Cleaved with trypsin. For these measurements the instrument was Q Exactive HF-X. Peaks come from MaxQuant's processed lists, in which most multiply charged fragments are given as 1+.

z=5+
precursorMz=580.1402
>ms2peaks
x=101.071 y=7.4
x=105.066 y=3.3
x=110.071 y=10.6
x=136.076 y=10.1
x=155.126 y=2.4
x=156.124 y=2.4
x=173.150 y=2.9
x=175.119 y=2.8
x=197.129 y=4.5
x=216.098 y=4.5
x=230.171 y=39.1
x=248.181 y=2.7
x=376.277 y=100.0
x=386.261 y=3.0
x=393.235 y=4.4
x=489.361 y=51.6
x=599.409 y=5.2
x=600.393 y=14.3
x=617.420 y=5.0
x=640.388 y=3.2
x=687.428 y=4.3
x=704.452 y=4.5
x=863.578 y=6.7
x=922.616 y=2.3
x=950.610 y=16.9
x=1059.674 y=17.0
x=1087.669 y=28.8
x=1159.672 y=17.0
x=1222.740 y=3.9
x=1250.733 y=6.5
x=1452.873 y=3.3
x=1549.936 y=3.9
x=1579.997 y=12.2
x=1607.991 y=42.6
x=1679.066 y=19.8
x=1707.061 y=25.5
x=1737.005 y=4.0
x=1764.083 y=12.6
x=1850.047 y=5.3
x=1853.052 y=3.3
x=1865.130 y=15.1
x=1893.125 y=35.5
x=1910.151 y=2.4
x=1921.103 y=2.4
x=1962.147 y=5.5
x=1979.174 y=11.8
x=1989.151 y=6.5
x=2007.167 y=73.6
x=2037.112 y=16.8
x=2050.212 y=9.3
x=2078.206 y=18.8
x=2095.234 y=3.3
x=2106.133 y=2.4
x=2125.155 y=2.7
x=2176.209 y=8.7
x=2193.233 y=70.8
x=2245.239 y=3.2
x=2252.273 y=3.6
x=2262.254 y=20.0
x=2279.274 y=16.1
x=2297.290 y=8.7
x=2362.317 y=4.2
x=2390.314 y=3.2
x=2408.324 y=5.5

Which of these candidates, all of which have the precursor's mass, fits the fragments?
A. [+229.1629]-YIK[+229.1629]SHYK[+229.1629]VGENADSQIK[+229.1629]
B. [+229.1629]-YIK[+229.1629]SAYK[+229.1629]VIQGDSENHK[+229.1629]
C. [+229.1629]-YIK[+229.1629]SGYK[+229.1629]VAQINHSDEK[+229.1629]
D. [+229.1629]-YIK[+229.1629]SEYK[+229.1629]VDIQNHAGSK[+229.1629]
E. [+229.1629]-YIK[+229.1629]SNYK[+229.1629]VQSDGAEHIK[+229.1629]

The answer is A.

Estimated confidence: 0.99
Marked peaks: 376.277 -> y1 +K[+229.1629]; 489.361 -> y2 +I; 617.420 -> y3 +Q; 704.452 -> y4 +S; 393.235 -> b1 +[+229.1629]-Y; 863.578 -> b3 +IK[+229.1629]; 950.610 -> b4 +S; 1087.669 -> b5 +H; 1250.733 -> b6 +Y; 1607.991 -> b7 +K[+229.1629]; 1707.061 -> b8 +V; 1764.083 -> b9 +G; 1893.125 -> b10 +E; 2007.167 -> b11 +N; 2078.206 -> b12 +A; 2193.233 -> b13 +D; 2408.324 -> b15 +SQ; 599.409 -> y3-H2O; 600.393 -> y3-NH3; 687.428 -> y4-NH3; 1989.151 -> b11-H2O; 2176.209 -> b13-NH3; 2262.254 -> b14-H2O; 2390.314 -> b15-H2O; 922.616 -> a4; 1059.674 -> a5; 1222.740 -> a6; 1579.997 -> a7; 1679.066 -> a8; 1865.130 -> a10; 1979.174 -> a11; 2050.212 -> a12; 216.098 -> int SQ; 101.071 -> immonium Q; 110.071 -> immonium H; 136.076 -> immonium Y; 230.171 -> tag ion